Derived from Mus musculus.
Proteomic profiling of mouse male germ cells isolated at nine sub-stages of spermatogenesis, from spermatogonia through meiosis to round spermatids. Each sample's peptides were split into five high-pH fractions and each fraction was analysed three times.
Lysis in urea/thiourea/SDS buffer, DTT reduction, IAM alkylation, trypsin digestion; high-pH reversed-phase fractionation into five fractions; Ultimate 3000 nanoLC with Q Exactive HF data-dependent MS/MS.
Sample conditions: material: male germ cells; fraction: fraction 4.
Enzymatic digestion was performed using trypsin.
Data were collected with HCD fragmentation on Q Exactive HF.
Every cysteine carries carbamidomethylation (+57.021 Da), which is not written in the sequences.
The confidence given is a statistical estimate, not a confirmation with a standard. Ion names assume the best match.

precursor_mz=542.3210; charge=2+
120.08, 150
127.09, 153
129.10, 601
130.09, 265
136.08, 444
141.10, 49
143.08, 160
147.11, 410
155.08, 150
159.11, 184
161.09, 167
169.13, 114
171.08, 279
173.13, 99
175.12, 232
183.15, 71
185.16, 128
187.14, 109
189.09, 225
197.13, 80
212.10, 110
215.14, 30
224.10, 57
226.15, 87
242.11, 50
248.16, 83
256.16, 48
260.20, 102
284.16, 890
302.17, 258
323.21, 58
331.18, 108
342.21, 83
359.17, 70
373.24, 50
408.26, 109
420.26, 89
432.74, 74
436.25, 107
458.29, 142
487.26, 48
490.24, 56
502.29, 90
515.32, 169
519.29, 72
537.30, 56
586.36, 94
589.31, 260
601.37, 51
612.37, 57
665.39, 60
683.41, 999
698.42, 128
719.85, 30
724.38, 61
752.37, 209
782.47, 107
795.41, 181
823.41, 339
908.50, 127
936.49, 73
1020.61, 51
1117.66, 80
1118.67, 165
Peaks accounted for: 127.09 (internal GP-CO); 129.10 (y1-H2O); 130.09 (y1-NH3); 147.11 (y1); 155.08 (internal GP); 161.09 (a2); 169.13 (internal VP-CO); 171.08 (b2-H2O); 187.14 (internal TL-CO); 189.09 (b2); 197.13 (internal VP); 215.14 (internal TL); 248.16 (y2); 284.16 (b3-H2O); 302.17 (b3); 342.21 (y7++); 436.25 (internal PAGPI); 458.29 (y4); 515.32 (y5); 537.30 (internal PAGPIT); 586.36 (y6); 665.39 (y7-H2O); 683.41 (y7); 782.47 (y8)
Call: STLVPAGPITK
ID confidence: confident
Runners-up: nothing close
Formula: C49H86N12O15 | Error: -5.6 ppm | Explained intensity: 55% | Bonds covered: 8 of 10 | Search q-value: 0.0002 | Observed mass: 1082.627 Da | Residues the ladder does not order: S1-T2, P8-I9